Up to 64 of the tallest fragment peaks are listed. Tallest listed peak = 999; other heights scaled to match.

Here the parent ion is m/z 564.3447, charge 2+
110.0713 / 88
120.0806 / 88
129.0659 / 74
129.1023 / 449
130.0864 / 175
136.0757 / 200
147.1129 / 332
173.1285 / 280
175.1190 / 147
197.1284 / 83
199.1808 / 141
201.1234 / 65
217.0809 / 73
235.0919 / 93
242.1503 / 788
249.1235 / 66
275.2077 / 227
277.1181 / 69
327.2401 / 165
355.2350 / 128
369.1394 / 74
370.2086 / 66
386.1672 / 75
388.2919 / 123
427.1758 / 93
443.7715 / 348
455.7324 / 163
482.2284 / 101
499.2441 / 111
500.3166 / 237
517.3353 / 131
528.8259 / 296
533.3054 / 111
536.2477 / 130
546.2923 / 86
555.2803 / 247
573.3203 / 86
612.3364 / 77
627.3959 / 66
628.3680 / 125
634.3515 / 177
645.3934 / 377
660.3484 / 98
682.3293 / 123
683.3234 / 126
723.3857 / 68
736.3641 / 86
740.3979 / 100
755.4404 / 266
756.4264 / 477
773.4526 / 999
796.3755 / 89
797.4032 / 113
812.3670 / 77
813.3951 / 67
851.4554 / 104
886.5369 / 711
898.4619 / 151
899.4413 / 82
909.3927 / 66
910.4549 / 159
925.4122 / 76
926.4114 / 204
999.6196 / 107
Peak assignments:
ion	m/z
b(2)+	129.0659
y(1)-H2O+	129.1023
y(1)-NH3+	130.0864
y(1)+	147.1129
b(3)+	242.1503
y(2)+	275.2077
a(4)+	327.2401
b(4)+	355.2350
internal-IQQ	370.2086
internal-QQE	386.1672
y(3)+	388.2919
y(7)++	443.7715
y(8)++	500.3166
y(4)+	517.3353
y(9)++	528.8259
y(5)-NH3+	628.3680
y(5)+	645.3934
b(7)+	740.3979
y(6)-H2O+	755.4404
y(6)-NH3+	756.4264
y(6)+	773.4526
y(7)+	886.5369
y(8)+	999.6196
Top candidate: AGLIQQEIKK [0.99]
Calculated mass: 1126.6710 Da; Precursor mass error: +3.4 ppm; Intensity explained: 60%; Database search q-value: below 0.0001; Protein: Phenylalanine--tRNA ligase beta subunit (pheT, F0R9Z1); Neutral mass: 1126.675 Da; Stretches of unproven order: none

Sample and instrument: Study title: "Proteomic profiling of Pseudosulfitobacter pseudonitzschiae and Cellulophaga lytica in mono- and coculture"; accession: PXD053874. The study's record names Cellulophaga lytica and Pseudosulfitobacter pseudonitzschiae. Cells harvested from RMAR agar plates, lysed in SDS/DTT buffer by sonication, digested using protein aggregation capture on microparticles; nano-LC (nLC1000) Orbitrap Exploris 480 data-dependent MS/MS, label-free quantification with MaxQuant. The proteins were cleaved with trypsin. Fragmentation was carried out by HCD, with Orbitrap Exploris 480 as the instrument.